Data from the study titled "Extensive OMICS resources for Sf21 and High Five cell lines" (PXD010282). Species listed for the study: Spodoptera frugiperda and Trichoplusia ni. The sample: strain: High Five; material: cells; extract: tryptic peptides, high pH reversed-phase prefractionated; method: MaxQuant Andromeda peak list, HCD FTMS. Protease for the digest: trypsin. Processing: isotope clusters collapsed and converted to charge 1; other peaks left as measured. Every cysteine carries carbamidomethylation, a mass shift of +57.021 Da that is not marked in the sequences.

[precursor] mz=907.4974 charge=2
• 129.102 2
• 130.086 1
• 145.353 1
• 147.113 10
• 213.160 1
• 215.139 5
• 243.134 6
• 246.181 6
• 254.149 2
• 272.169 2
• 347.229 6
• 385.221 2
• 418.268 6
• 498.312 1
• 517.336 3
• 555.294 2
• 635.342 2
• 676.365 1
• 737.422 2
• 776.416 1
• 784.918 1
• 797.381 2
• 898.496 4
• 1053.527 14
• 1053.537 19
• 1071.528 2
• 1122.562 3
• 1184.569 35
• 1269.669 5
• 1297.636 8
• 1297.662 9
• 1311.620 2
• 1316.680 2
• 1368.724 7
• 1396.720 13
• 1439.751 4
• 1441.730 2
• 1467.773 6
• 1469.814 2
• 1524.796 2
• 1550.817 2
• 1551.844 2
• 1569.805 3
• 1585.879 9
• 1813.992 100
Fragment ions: 1813.992 parent, 1184.569 b12, 1053.537 b11, 1396.720 b14, 147.113 y1, 1297.662 b13, 1585.879 y16, 1467.773 b15, 246.181 y2, 418.268 y4, 347.229 y3, 1269.669 a13, 898.496 parent-H2O 2+, 517.336 y5, 385.221 b3, 737.422 b7, 1316.680 y14, 1550.817 b16-H2O, 129.102 y1-H2O, 784.918 b16 2+, 213.160 IV internal, 498.312 b4, 130.086 y1-NH3
Interpretation: LN[+0.9840]RLPAAGSGDMIVATVK
Confidence in the match: 0.98
Modifications: deamidation on N2
Chemical formula: C78H136N22O25S
Precursor error: +1.9 ppm
Explained intensity: 77%
Bonds covered: 11 of 17
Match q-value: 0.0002
From protein: Large ribosomal subunit protein uL14 (LOC118279949, Q962Y9)
Organism: Spodoptera frugiperda
Precursor neutral mass: 1812.980 Da
Stretches of unproven order: L1-N2, P5-A7, G8-D11